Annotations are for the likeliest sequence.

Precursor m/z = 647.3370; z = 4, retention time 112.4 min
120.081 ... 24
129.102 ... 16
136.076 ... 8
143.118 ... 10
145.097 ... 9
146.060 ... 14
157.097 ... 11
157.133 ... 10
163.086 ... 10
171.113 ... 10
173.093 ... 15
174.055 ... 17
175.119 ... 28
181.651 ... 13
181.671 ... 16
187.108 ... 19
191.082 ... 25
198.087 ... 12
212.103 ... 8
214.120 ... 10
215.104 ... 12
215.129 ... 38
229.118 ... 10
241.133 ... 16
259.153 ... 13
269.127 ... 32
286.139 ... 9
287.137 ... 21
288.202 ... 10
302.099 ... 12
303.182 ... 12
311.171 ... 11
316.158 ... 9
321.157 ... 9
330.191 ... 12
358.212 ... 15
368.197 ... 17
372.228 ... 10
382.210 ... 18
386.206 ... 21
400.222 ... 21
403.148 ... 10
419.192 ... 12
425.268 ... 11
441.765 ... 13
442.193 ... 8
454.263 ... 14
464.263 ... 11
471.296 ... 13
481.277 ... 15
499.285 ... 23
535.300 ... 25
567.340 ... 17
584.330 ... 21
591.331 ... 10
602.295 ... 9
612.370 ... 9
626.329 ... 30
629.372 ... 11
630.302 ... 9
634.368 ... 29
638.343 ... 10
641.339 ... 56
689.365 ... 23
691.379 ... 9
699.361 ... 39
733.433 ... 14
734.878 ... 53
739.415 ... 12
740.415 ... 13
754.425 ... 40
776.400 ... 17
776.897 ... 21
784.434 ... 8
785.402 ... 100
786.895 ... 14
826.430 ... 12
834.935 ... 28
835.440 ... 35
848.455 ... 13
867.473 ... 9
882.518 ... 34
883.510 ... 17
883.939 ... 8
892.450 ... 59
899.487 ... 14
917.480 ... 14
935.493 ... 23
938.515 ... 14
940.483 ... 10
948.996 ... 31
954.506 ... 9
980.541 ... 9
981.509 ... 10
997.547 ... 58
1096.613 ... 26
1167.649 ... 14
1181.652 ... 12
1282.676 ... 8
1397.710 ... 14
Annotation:
- y1 +R, 175.119
- y3 +W(+3.99)V, 464.263
- y4 +A, 535.300
- y5 +V, 634.368
- y6 +V, 733.433
- y7 +D, 848.455
- y8 +S, 935.493
- b6, 626.329
- b7 +L, 739.415
- b8 +Q, 867.473
- b9 +S, 954.506
- b16²⁺, 826.430
- y8-H2O, 917.480
Potential peptides:
1. DGRPTVLQSLTEDPAASDVVAW(+3.99)VR [40%]
Observed mass: 2585.319 Da

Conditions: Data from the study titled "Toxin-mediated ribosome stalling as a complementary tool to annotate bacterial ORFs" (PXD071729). Species sampled: Mycobacterium tuberculosis H37Rv. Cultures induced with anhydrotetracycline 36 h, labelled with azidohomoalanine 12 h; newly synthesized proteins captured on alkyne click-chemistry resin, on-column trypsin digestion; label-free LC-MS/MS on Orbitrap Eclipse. The protease here was trypsin. Analysis was carried out on Orbitrap Eclipse.